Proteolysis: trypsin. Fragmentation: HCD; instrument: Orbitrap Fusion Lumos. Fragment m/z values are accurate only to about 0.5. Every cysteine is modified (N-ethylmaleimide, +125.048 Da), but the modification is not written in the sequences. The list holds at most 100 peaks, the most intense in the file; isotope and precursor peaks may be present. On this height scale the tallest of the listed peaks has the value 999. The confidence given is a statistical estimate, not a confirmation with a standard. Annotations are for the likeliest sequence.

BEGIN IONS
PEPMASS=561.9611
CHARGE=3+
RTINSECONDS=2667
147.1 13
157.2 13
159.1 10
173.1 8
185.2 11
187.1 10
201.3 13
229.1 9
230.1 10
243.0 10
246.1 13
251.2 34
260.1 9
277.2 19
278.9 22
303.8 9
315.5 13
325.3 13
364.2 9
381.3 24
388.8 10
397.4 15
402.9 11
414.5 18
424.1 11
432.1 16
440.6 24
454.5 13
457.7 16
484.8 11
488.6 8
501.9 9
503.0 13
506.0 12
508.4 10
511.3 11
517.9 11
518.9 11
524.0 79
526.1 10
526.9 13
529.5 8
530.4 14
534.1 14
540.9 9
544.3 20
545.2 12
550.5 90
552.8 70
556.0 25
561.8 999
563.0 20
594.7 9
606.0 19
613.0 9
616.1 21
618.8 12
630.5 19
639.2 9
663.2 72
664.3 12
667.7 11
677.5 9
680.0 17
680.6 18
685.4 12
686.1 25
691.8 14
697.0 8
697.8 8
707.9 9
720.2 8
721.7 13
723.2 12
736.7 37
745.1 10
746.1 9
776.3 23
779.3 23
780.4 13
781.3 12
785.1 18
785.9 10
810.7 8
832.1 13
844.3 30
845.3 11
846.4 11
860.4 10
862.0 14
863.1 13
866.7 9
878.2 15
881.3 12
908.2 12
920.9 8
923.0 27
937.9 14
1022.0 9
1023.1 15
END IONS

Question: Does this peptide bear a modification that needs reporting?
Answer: No modification to report.

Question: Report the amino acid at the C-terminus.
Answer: Lysine, K.

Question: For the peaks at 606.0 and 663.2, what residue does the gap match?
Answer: The step is 57.2; glycine (G) has residue mass 57.0 and matches it.

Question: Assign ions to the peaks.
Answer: [(147.1, "y1"), (432.1, "y4"), (606.0, "y6"), (663.2, "y7"), (388.8, "y8++"), (923.0, "y9"), (526.9, "y10++"), (736.7, "y14++"), (524.0, "y15+++"), (424.1, "b4"), (908.2, "b8"), (454.5, "b8++"), (511.3, "b9++"), (556.0, "precursor-H2O+++"), (664.3, "y7 13C")]

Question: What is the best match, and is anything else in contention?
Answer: NPIVAHEFLGSSVEGK
Confidence: 0.99

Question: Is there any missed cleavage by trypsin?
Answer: No missed sites.

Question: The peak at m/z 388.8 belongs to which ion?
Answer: The ion y8++ accounts for m/z 388.8: the last 8 residues (LGSSVEGK), charge 2+.

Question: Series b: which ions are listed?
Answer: b4, b8 and b9.